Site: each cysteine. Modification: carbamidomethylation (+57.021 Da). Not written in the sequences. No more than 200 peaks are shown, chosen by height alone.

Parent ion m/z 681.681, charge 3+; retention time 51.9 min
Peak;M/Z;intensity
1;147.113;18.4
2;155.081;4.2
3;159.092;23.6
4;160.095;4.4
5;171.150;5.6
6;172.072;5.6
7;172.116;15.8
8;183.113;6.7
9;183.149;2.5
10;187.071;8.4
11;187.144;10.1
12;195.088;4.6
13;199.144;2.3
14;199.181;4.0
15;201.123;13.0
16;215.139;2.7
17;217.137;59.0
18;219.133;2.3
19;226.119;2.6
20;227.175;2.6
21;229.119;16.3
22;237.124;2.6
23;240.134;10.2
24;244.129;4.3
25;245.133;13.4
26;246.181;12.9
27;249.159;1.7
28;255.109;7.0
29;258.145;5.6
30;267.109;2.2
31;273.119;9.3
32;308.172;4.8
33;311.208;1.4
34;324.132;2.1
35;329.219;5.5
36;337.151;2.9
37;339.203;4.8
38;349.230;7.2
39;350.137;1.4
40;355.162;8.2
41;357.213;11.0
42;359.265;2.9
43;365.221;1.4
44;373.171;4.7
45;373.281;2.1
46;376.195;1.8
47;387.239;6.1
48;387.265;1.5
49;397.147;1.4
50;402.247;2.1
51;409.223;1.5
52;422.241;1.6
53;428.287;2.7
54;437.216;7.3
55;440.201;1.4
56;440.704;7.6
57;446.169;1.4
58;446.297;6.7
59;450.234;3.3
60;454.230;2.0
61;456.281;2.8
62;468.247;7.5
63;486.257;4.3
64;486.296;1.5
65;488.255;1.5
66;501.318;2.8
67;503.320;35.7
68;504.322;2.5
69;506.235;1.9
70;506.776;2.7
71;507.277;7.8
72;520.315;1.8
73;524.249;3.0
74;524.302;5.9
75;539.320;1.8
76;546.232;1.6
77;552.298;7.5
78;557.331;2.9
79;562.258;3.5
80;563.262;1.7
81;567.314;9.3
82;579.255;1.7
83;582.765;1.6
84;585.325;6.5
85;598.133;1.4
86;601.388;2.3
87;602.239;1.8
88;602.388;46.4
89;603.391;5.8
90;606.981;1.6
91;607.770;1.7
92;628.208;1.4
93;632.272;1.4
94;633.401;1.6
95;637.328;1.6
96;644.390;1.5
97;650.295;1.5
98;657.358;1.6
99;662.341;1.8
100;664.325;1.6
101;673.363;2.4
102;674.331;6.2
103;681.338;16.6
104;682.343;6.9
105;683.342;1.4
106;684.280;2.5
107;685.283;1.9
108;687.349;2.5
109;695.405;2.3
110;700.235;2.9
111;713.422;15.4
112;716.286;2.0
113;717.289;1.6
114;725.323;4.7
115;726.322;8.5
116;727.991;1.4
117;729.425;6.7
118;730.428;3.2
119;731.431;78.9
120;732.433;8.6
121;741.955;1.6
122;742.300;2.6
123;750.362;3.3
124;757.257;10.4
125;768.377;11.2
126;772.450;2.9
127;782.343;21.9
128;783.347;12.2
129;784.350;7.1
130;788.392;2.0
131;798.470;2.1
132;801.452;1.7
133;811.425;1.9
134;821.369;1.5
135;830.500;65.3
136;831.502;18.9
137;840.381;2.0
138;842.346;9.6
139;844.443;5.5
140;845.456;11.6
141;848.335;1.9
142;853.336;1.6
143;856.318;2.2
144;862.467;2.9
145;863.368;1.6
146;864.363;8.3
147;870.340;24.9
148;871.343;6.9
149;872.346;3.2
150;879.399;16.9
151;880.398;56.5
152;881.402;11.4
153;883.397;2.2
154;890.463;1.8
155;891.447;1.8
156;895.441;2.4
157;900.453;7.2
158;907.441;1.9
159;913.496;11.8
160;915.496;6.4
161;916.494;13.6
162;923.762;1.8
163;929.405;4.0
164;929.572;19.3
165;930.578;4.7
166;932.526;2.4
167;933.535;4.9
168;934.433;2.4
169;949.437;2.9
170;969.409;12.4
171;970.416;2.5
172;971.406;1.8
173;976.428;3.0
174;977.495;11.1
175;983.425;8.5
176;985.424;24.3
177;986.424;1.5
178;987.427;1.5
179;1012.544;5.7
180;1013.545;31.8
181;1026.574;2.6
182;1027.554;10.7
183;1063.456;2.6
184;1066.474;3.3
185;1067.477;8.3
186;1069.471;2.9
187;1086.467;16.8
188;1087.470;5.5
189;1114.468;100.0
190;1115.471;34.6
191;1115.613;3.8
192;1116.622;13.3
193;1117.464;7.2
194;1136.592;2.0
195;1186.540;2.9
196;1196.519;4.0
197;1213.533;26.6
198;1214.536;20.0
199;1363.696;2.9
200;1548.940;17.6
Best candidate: MILGHESCGEVVEVGSLVK
ID confidence: 99%
Next best: none in contention
Calculated monoisotopic mass: 2042.0176 Da; Share of listed intensity explained: 51%; Backbone bonds with an ion: 13 of 18; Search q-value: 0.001; Source protein: NAD(P)-dependent alcohol dehydrogenase (adh, A0A0B7H1Q9); Protein positions: 55-73; Observed mass: 2042.021 Da; Cleavage: one end was not made by the enzyme; Residues whose order the peaks leave open: M1-I2, L3-H5, E6-S7, C8-G9
What each peak is: y1 at 147.113; internal VV-CO at 171.150; internal SL-H2O at 183.113; internal GE at 187.071; internal GH at 195.088; internal VV at 199.144; internal IL-CO at 199.181; internal SL at 201.123; y4-NH3++ at 215.139; a2 at 217.137; internal VGS-H2O at 226.119; internal IL at 227.175; internal EV at 229.119; internal GSL-H2O at 240.134; internal VGS at 244.129; b2 at 245.133; y2 at 246.181; internal GSL at 258.145; internal HE at 267.109; internal LGH at 308.172; internal GHE at 324.132; y7-H2O++ at 357.213; y3 at 359.265; internal EVGS at 373.171; y4-H2O at 428.287; internal LGHE at 437.216; internal CGEV at 446.169; y4 at 446.297; y9-H2O++ at 456.281; y5-NH3 at 486.296; y5 at 503.320; y5 isotope at 504.322; a5 at 524.302; b5 at 552.298; y6 at 602.388; y6 isotope at 603.391; y7-H2O at 713.422; y7 at 731.431; y7 isotope at 732.433; b7-H2O at 750.362; b7 at 768.377; y8 at 830.500; y8 isotope at 831.502; y17-NH3++ at 891.447; y9 at 929.572; y9 isotope at 930.578; b9 at 985.424; b9 isotope at 986.424; b9 2nd isotope at 987.427; a10 at 1086.467; a10 isotope at 1087.470; b10 at 1114.468; b10 isotope at 1115.471; b11 at 1213.533; b11 isotope at 1214.536

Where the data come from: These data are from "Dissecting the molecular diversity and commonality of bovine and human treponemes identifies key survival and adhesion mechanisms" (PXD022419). Conditions of this sample: organism: Treponema phagedenis; material: cell pellet. The enzyme used for digestion was trypsin. Instrument = Q Exactive.